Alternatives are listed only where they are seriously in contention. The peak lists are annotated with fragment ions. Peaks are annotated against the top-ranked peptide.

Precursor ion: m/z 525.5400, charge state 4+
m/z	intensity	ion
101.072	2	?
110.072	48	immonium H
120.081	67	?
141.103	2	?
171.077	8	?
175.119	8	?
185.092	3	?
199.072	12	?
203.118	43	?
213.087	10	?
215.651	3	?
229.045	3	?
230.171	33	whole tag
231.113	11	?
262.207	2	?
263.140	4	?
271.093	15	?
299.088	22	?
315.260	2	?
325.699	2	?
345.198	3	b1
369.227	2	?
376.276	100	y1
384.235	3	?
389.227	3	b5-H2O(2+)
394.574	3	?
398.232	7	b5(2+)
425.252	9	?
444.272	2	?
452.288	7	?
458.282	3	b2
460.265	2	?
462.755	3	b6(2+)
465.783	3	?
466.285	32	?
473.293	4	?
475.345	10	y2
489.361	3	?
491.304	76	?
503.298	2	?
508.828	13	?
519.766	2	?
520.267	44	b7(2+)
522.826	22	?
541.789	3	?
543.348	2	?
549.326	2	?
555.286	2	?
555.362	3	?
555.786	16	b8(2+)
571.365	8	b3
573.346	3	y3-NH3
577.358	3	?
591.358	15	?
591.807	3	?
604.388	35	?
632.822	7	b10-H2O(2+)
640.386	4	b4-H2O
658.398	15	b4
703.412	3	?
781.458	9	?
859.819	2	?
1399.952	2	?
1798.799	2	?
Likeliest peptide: [+229.1629]-DLLSHEDAATLNDVK[+229.1629]
Confidence: 99%
Chemical formula: C85[13C]8H153N21[15N]2O31; Calculated monoisotopic mass: 2098.1312 Da; Precursor error: -0.1 ppm; Explained intensity: 38%; Cleavages seen: 10 of 14; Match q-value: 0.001; Species: Mus musculus; Observed mass: 2098.131 Da; Order not shown by the fragments: A9-D13

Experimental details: Organism of origin: Mus musculus. Experimental condition: material: skeletal muscle. Digestion: trypsin. Instrument for these spectra: Q Exactive HF.